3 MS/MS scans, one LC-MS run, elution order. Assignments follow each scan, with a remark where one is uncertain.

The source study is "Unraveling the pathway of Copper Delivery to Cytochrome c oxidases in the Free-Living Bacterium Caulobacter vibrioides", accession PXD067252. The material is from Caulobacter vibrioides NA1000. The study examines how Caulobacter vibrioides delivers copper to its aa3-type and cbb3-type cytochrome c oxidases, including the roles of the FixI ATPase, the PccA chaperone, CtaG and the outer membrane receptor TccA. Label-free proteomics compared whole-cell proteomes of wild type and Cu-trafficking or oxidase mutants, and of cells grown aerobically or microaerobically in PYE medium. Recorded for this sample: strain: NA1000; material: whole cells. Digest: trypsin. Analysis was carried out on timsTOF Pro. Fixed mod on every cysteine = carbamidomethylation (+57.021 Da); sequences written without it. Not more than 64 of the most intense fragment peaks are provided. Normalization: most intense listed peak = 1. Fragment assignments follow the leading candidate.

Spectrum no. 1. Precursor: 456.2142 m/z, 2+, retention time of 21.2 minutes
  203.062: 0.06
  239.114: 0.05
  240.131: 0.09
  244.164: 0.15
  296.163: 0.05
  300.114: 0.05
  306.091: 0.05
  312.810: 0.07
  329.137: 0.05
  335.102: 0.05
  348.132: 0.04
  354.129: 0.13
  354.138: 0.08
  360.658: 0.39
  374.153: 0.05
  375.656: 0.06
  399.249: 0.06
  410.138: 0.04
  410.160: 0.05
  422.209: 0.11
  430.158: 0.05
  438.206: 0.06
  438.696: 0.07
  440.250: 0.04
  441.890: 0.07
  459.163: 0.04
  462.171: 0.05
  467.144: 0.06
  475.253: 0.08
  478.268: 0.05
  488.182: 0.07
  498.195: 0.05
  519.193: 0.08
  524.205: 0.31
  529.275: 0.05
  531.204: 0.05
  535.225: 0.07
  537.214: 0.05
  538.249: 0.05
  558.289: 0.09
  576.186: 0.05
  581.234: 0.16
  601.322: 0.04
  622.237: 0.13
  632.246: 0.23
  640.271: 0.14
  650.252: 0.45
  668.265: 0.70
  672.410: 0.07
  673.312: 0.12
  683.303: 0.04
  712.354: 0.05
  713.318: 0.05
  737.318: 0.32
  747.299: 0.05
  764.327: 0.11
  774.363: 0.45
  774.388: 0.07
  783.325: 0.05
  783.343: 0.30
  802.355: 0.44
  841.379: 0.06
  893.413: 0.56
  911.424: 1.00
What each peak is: -
Leading candidate: none found

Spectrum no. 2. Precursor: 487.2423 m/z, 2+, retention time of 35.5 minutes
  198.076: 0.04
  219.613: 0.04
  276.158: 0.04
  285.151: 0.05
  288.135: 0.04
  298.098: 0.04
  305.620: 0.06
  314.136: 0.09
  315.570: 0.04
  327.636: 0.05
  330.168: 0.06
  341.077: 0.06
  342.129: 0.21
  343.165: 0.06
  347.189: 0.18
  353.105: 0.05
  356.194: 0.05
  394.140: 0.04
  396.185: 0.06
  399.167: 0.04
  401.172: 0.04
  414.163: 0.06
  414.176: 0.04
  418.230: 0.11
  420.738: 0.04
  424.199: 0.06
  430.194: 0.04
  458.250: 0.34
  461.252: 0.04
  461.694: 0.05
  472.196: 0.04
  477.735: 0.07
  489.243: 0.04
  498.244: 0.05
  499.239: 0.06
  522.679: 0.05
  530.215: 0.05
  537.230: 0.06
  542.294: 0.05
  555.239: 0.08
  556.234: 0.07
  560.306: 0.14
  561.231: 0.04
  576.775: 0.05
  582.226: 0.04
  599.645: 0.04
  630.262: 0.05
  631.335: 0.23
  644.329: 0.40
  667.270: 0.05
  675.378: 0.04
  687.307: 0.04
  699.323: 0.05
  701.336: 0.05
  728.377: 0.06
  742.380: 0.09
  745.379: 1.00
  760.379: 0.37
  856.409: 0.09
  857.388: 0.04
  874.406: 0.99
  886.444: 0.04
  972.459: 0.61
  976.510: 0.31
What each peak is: -
Leading candidate: none found

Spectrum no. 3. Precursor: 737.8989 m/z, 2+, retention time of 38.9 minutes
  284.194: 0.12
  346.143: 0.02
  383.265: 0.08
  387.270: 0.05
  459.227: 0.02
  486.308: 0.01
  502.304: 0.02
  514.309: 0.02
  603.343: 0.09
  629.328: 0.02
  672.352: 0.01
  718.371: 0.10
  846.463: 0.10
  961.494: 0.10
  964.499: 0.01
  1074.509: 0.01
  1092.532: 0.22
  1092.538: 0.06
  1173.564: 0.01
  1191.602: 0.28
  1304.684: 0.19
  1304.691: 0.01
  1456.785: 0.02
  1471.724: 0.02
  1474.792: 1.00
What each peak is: -
Leading candidate: not identified